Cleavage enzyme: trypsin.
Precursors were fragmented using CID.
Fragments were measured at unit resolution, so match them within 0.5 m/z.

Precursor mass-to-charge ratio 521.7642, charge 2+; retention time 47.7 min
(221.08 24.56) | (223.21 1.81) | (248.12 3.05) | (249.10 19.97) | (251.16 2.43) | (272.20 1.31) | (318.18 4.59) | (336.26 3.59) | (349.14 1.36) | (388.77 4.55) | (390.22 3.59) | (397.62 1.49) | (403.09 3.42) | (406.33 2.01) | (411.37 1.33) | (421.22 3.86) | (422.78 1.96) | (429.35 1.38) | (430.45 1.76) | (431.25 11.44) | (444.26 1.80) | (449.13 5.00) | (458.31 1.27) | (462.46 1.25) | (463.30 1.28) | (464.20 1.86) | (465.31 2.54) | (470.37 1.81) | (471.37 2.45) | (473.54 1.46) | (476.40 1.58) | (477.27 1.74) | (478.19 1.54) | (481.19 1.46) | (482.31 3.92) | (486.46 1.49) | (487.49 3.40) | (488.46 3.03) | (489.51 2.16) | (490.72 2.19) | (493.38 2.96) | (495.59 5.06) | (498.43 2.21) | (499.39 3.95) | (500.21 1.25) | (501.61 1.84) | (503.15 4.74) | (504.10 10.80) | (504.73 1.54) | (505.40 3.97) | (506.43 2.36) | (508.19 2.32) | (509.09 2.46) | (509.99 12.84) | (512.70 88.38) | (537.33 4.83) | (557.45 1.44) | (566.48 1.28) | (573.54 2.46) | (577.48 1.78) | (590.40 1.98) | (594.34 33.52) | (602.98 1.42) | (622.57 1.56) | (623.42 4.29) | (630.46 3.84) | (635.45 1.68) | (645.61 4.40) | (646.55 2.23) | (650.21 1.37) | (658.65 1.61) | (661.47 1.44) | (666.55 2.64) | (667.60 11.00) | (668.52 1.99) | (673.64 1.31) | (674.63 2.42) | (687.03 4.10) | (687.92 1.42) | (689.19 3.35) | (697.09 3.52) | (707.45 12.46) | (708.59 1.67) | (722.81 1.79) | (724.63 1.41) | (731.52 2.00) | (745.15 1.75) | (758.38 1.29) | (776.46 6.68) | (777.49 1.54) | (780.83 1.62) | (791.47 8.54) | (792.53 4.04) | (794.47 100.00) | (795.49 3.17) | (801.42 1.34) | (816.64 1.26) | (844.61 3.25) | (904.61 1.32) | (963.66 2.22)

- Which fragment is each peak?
  221.08: a2; 249.10: b2; 318.18: b3-H2O; 336.26: b3; 390.22: y3; 431.25: b4-H2O; 512.70: p-H2O^2; 537.33: y4; 594.34: y5; 707.45: y6; 708.59: y6+i; 776.46: y7-H2O; 777.49: y7-H2O+i; 794.47: y7; 795.49: y7+i

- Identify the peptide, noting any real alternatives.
  TFSIGFNEK (0.99)

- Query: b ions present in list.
  b2 and b3.